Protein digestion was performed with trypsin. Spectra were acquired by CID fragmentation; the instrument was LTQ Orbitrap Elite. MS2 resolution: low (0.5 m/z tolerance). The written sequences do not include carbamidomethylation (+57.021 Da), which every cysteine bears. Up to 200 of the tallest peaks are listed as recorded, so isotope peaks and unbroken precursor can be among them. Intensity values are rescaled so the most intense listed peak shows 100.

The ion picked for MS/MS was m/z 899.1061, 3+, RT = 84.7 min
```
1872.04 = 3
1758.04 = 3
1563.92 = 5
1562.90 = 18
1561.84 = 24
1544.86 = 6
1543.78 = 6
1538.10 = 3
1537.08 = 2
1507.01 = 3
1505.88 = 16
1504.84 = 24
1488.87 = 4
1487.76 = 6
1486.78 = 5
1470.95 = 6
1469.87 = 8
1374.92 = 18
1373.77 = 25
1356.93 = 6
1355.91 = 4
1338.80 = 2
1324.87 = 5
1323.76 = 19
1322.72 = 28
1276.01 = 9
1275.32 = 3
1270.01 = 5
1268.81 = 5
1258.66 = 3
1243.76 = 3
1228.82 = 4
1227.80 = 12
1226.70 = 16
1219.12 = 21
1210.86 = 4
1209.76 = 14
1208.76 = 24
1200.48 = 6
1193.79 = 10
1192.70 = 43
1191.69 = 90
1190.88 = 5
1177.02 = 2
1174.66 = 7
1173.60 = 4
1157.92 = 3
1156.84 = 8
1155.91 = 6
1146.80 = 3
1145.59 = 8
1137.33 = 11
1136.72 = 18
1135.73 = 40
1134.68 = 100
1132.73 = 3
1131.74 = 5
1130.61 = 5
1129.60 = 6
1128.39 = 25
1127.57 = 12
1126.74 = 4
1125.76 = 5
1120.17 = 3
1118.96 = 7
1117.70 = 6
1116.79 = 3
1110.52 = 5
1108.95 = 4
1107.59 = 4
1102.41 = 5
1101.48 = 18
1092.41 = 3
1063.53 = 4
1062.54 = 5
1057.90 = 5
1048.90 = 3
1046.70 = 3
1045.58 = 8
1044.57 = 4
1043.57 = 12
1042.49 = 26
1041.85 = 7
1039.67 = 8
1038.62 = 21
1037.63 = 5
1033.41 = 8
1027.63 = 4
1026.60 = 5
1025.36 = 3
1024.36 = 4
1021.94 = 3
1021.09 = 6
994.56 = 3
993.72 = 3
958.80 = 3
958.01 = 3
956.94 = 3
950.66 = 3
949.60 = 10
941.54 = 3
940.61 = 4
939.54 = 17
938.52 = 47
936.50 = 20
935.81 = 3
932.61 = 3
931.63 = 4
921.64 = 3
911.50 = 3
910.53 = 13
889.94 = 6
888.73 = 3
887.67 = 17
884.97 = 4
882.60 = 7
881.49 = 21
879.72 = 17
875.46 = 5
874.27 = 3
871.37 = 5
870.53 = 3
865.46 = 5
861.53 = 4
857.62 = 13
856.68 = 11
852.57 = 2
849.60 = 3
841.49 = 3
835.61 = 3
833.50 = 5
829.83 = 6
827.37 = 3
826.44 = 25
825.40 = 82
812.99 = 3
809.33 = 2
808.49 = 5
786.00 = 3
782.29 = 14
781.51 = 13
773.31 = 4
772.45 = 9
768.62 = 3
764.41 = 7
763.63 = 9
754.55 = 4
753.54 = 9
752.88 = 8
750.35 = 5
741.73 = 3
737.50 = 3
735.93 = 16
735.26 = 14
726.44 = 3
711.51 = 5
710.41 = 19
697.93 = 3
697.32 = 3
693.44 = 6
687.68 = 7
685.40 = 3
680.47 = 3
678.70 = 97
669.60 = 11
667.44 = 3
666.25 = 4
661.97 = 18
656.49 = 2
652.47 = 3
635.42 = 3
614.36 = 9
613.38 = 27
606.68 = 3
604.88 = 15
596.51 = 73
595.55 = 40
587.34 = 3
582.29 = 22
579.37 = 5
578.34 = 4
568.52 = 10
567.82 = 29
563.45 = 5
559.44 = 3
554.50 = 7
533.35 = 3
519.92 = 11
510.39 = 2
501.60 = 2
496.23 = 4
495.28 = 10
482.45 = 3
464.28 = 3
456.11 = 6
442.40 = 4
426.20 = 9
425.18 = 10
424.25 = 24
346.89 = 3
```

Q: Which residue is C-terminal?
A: K, that is, lysine.

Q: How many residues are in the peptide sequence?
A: Number of residues: 25.

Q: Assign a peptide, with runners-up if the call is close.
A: QLTVGNPAEQSTFMGPVIDQSAYNK
Posterior probability: 0.99

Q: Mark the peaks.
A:
* 424.25 = y3
* 442.40 = b4
* 495.28 = y4
* 496.23 = y4 iso1
* 567.82 = y10++
* 582.29 = y5
* 596.51 = y11++
* 604.88 = b12-H2O++
* 613.38 = b6
* 614.36 = b6 iso1
* 661.97 = y12++
* 678.70 = b13-H2O++
* 710.41 = y6
* 711.51 = y6 iso1
* 752.88 = b14++
* 772.45 = b15-H2O++
* 781.51 = b8
* 786.00 = y14++
* 825.40 = y7
* 826.44 = y7 iso1
* 879.72 = b17++
* 910.53 = b9
* 911.50 = b9 iso1
* 938.52 = y8
* 939.54 = y8 iso1
* 1037.63 = y9
* 1038.62 = b10
* 1039.67 = b10 iso1
* 1042.49 = y19++
* 1107.59 = b11-H2O
* 1127.57 = y21++ or b22-H2O++
* 1134.68 = y10
* 1135.73 = y10 iso1
* 1174.66 = y11-NH3
* 1191.69 = y11
* 1192.70 = y11 iso1
* 1226.70 = b12
* 1322.72 = y12
* 1323.76 = y12 iso1
* 1373.77 = b13
* 1374.92 = b13 iso1
* 1469.87 = y13
* 1470.95 = y13 iso1
* 1504.84 = b14
* 1505.88 = b14 iso1
* 1561.84 = b15
* 1562.90 = b15 iso1

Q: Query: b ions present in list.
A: b4, b6, b8, b9, b10, b12, b13, b14, b15 and b17.

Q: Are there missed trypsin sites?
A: None present.

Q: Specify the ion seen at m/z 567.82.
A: m/z 567.82 is assigned as y10++, that is, the last 10 residues (PVIDQSAYNK), charge 2+.